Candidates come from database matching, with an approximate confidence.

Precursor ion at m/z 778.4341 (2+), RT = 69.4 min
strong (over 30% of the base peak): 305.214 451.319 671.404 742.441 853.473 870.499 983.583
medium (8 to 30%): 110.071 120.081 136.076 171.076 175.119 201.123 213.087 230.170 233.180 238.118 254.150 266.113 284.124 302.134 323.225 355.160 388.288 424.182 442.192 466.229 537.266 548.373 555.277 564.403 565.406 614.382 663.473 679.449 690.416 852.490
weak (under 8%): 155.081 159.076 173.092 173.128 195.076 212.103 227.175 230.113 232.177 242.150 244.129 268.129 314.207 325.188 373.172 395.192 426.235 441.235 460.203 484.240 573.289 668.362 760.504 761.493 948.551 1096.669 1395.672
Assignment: ETAASLLQAGYK(+304.21) (confidence 0.99)
Formula: C63[13C]7H115N15[15N]2O22; Calculated monoisotopic mass: 1554.8578 Da; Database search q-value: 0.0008; Organism: Homo sapiens
What each peak is:
451.319,y(1)
614.382,y(2)
671.404,y(3)
742.441,y(4)
870.499,y(5)
983.583,y(6)
1096.669,y(7)
302.134,b(3)
373.172,b(4)
460.203,b(5)
573.289,b(6)
853.473,y(5)-NH3
213.087,b(2)-H2O
284.124,b(3)-H2O
355.160,b(4)-H2O
442.192,b(5)-H2O
555.277,b(6)-H2O
668.362,b(7)-H2O
155.081,internal-TA-H2O
159.076,internal-AS
173.092,internal-TA
173.128,internal-SL-CO
201.123,internal-SL
212.103,internal-AAS-H2O
227.175,internal-LL
230.113,internal-AAS
242.150,internal-LQ
244.129,internal-TAA
314.207,internal-SLL
136.076,immonium Y
305.214,intact tag

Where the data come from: Source organism: Homo sapiens. The digest was prepared with trypsin. Fragmentation: HCD; instrument: Orbitrap Exploris 480.